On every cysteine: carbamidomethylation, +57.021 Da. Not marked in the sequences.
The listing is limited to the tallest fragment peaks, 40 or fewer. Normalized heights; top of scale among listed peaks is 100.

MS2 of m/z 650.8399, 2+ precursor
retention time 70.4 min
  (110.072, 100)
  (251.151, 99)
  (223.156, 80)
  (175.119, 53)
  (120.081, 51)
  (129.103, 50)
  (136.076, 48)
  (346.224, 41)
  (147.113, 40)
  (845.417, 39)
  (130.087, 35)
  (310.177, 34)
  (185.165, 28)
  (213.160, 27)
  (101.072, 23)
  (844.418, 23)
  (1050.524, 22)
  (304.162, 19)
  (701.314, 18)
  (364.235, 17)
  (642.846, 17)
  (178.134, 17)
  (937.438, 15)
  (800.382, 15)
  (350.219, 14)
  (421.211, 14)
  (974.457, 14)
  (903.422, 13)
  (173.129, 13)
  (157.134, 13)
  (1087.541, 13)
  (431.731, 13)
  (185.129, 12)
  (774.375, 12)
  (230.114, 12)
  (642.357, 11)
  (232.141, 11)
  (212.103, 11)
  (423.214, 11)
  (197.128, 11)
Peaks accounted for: y1 147.113 | y2 310.177 | y5 701.314 | y6 800.382 | y7 937.438 | y8 1050.524 | b2 251.151 | b3 364.235 | b7²⁺ 431.731 | y1-H2O 129.103 | y1-NH3 130.087 | y3-H2O 421.211 | b3-H2O 346.224 | a2 223.156 | internal LHV 350.219 | immonium H 110.072 | immonium F 120.081 | immonium Y 136.076
Candidates: {"HLLHVFDEYK": 0.99}
Mods: none | Elemental formula: C62H89N15O16 | Share of listed intensity explained: 64% | Bonds covered: 7 of 9 | Order not fixed by the main ion series: H1-L2, F6-D7

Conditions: Sample species: Homo sapiens. Sample conditions: method: Q Exactive, LC-MS/MS. For these spectra the fragmentation method was HCD.